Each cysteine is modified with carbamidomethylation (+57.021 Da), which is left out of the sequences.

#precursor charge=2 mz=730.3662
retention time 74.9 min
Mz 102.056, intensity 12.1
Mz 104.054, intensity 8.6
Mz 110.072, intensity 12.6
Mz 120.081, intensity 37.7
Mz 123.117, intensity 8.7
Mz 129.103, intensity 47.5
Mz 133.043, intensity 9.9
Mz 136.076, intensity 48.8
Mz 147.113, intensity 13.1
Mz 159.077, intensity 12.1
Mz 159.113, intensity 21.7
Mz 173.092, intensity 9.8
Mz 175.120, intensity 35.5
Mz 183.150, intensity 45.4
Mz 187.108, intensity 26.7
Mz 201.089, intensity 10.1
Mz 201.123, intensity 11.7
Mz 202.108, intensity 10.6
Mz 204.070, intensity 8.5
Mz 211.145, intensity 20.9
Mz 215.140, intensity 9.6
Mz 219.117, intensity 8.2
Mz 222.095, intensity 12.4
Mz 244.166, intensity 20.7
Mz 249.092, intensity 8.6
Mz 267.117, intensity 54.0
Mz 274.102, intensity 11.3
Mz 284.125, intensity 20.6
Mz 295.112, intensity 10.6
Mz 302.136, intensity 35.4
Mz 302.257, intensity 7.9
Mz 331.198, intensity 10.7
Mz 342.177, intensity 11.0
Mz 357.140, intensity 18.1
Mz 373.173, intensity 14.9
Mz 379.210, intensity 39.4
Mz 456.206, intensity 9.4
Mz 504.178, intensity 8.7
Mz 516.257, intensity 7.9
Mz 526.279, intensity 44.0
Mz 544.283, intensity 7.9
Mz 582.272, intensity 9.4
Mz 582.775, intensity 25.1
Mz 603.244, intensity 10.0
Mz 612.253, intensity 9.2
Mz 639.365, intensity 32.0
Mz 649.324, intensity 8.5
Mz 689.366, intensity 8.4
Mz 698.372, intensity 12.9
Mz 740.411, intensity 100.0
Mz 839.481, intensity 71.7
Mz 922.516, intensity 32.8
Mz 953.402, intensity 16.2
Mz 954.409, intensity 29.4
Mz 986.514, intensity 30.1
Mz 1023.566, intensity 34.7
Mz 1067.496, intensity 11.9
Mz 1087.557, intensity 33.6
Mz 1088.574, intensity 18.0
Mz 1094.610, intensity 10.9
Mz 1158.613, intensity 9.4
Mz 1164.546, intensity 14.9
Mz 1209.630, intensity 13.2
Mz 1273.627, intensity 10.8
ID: VSDATM(+15.99)VTLFGFR
Chance of being right: 0.99
Calculated monoisotopic mass: 1458.7177 Da; Error: +0.1 ppm; Intensity explained: 56%; Bonds covered: 10 of 12; From protein: 40S ribosomal protein S24 (Esi_0002_0192, D7FQ68); Location: 50-62; Protein's organism: Ectocarpus siliculosus
Fragment assignments: 104.054 -> imm(M), 120.081 -> imm(F), 159.113 -> a2+, 173.092 -> internal AT, 175.120 -> y1+, 187.108 -> b2+, 201.123 -> internal VT, 215.140 -> internal TL, 249.092 -> internal TM(+15.99), 274.102 -> internal SDA, 284.125 -> b3-H2O+, 302.136 -> b3+, 373.173 -> b4+, 379.210 -> y3+, 456.206 -> b5-H2O+, 526.279 -> y4+, 544.283 -> y9++, 603.244 -> b6-H2O+, 639.365 -> y5+, 698.372 -> precursor-CH4SO++, 740.411 -> y6+, 839.481 -> y7+, 922.516 -> y8-CH4SO+, 986.514 -> y8+, 1023.566 -> y9-CH4SO+, 1087.557 -> y9+, 1094.610 -> y10-CH4SO+, 1209.630 -> y11-CH4SO+, 1273.627 -> y11+

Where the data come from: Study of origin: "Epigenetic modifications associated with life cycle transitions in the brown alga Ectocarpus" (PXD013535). Sample source (organism): Ectocarpus siliculosus. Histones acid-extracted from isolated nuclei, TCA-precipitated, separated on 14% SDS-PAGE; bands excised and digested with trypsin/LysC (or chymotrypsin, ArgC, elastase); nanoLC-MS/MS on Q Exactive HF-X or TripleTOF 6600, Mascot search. Experimental condition: strain: Ec32; material: histones from isolated nuclei; extract: acid-extracted histones, SDS-PAGE gel band, protease digest. Protease for the digest: trypsin. Fragmentation: HCD; instrument: Q Exactive HF-X.